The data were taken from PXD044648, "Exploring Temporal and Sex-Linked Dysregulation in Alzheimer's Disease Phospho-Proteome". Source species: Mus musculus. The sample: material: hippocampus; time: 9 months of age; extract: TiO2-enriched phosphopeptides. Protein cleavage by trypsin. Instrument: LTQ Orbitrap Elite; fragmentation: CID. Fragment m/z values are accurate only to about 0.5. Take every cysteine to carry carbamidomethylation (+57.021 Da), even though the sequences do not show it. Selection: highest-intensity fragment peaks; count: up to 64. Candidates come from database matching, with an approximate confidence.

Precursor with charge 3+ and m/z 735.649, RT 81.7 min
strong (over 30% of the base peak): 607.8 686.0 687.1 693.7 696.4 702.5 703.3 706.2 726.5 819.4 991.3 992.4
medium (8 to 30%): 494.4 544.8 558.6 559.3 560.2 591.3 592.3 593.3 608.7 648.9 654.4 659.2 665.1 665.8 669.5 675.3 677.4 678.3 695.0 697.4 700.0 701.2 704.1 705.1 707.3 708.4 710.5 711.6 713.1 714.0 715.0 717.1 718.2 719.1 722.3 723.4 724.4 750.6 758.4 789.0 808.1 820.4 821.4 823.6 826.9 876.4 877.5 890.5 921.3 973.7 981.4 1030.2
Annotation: y4 = 494.4 | b10++ = 544.8 | y9++ or b5 = 559.3 | y10++ = 607.8 | y11++ = 665.1 | y12++ = 693.7 | b13-H3PO4++ or y13-H3PO4++ = 701.2 | y6 or b6 = 706.2 | b7 = 819.4 | b7 iso1 = 820.4 | b8 = 876.4 | b9 = 991.3
Peptide matches:
#1 KDEDAFLGDPDT[Phospho]DPDSFLK (prob. 0.98)
Explained intensity: 30%
Neutral mass: 2203.925 Da
Order not fixed by the main ion series: K1-L7, D11-D15, S16-K19